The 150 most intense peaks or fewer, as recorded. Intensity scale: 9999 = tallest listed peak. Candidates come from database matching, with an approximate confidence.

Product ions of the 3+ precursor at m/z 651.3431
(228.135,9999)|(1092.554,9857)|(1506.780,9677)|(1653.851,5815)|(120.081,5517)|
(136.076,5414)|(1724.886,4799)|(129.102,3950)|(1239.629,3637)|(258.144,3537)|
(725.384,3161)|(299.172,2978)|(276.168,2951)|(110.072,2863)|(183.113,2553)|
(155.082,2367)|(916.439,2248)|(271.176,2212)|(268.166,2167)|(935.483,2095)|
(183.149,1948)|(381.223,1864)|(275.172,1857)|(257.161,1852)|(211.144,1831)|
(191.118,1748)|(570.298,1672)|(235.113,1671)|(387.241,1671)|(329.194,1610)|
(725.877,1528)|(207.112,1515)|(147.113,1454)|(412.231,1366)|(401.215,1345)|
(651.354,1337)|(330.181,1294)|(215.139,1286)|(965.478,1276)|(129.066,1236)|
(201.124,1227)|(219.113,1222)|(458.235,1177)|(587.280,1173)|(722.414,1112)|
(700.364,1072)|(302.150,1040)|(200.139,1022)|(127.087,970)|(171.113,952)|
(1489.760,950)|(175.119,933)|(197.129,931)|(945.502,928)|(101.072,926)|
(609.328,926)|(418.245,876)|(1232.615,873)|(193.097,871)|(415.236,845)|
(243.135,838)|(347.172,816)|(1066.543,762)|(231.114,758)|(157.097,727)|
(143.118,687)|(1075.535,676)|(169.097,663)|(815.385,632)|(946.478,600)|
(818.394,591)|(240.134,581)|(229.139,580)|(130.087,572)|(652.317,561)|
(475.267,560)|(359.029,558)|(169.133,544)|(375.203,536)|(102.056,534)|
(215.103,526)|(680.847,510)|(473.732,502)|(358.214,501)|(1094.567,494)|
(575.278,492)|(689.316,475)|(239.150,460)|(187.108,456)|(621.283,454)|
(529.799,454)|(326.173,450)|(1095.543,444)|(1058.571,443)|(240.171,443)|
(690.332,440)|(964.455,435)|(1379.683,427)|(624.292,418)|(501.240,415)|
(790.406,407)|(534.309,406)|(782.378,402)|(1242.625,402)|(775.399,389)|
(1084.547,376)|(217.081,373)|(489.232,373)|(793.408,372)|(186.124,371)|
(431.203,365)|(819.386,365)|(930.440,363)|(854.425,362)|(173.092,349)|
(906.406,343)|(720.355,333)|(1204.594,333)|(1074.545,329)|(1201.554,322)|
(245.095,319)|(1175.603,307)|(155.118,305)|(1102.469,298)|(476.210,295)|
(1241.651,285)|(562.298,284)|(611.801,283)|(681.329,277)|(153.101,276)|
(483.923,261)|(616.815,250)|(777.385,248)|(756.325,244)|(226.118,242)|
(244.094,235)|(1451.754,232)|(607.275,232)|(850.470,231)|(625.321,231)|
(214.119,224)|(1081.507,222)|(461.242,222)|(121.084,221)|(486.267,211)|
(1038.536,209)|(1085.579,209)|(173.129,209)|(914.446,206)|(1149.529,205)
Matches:
1. AGVAFGPLFPGRPDSAHQK, probability 0.99
PTMs: none
Chemical formula: C89H134N26O24
Theoretical neutral mass: 1951.0064 Da
Precursor mass error: +0.5 ppm
Intensity explained: 57%
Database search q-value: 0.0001
Protein match: Putative dipeptidase YtjP (ytjP, O34944)
Location: 420-438
Order taken from the database: A1-G2, P7-L8, P10-R12, P13-D14, S15-A16
Ion assignments: a2 at 101.072, immonium H at 110.072, immonium F at 120.081, immonium F isotope at 121.084, internal-GP-CO at 127.087, b2 at 129.066, y1-H2O at 129.102, y1-NH3 at 130.087, internal-VA-CO at 143.118, y1 at 147.113, internal-GP at 155.082, internal-GV at 157.097, internal-VA at 171.113, internal-PL-CO at 183.149, internal-AF-CO at 191.118, a3 at 200.139, internal-PL at 211.144, internal-AF at 219.113, b3 at 228.135, b3 isotope at 229.139, y2-H2O at 257.161, y2-NH3 at 258.144, internal-GPL at 268.166, a4 at 271.176, y2 at 275.172, b4 at 299.172, internal-FGP at 302.150, internal-PLF at 358.214, internal-GVAF at 375.203, y3 at 412.231, internal-FGPL at 415.236, y5 at 570.298, y11-NH3++ at 611.801, y13++ at 725.384, y7 at 782.378, y10-H2O at 1074.545, y10-NH3 at 1075.535, y10 at 1092.554, y11 at 1239.629, b15-H2O at 1451.754, y14-NH3 at 1489.760, y14 at 1506.780, y15 at 1653.851, y16 at 1724.886

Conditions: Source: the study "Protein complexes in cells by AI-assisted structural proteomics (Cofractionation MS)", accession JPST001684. Derived from Bacillus subtilis subsp. subtilis str. 168. Recorded for this sample: strain: 168. Proteins were cut into peptides with trypsin. Analysis was carried out on Q Exactive.